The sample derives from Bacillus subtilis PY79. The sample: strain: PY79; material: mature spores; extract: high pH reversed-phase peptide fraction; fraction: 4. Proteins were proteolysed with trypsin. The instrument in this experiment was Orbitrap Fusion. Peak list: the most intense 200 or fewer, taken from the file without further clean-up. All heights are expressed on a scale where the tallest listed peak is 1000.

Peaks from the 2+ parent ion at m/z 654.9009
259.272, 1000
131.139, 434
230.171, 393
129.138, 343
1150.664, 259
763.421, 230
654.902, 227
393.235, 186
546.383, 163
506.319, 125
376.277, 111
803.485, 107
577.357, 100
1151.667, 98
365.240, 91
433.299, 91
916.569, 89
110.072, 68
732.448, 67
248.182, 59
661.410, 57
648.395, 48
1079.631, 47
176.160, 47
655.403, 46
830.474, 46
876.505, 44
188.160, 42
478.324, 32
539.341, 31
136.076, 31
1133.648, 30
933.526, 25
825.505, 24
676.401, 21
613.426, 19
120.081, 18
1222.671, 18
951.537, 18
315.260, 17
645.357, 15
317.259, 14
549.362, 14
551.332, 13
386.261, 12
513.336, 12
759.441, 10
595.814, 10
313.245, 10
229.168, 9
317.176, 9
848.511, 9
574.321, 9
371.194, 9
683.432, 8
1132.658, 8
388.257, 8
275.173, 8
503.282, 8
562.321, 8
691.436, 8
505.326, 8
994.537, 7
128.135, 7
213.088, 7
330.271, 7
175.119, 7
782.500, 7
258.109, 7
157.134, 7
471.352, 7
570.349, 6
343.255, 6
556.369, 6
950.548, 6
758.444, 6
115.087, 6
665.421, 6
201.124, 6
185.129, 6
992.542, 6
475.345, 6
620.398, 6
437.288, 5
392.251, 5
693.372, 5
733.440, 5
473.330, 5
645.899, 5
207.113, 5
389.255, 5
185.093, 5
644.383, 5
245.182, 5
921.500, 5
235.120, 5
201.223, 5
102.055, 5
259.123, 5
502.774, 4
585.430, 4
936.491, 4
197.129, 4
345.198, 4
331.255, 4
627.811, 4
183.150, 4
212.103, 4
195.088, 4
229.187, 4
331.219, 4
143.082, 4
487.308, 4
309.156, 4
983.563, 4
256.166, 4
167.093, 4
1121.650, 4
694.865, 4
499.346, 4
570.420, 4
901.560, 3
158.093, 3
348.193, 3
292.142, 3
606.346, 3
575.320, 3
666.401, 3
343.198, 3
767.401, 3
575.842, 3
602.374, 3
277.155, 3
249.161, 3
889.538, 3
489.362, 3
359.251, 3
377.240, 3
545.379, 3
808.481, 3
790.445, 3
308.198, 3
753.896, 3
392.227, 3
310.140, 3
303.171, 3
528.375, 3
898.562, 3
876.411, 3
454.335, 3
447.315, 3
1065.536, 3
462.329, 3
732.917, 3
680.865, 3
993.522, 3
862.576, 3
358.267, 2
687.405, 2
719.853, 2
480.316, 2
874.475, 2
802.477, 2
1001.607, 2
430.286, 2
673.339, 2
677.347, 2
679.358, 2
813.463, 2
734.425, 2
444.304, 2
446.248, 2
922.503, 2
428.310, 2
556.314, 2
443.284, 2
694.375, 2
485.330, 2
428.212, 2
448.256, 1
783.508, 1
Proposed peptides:
* [TMT6plex]-YLAADLGK[TMT6plex]: 99%
PTMs: a TMT 6/10/11-plex tag on the N-terminus and a TMT 6/10/11-plex tag on K8; Elemental formula: C55[13C]8H103N11[15N]2O16; Error: +1.3 ppm; Matched intensity: 56%; Bond coverage: 7 of 7; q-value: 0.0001; From protein: Enoyl-[acyl-carrier-protein] reductase [NADH] FabI (fabI, P54616); Residues: 174-181; Protein's organism: Bacillus subtilis
What each peak is:
int AA-CO 115.09
reporter 128.14
reporter 129.14
reporter 131.14
imm Y 136.08
int AA 143.08
int LA-CO 157.13
int LA 185.13
intact tag 230.17
int LAA 256.17
int AAD 258.11
y1-H2O 358.27
y1-NH3 359.25
a1 365.24
int LAAD 371.19
y1 376.28
b1 393.24
y2 433.30
a2 478.32
b2 506.32
y3-H2O 528.38
y3 546.38
a3 549.36
b3 577.36
a4 620.40
y4-NH3 644.38
prec-H2O 2+ 645.90
b4 648.40
prec 2+ 654.90
prec 2+ isotope 655.40
y4 661.41
y5 732.45
b5 763.42
y6 803.49
a6 848.51
b6 876.51
y7-H2O 898.56
y7 916.57
b7 933.53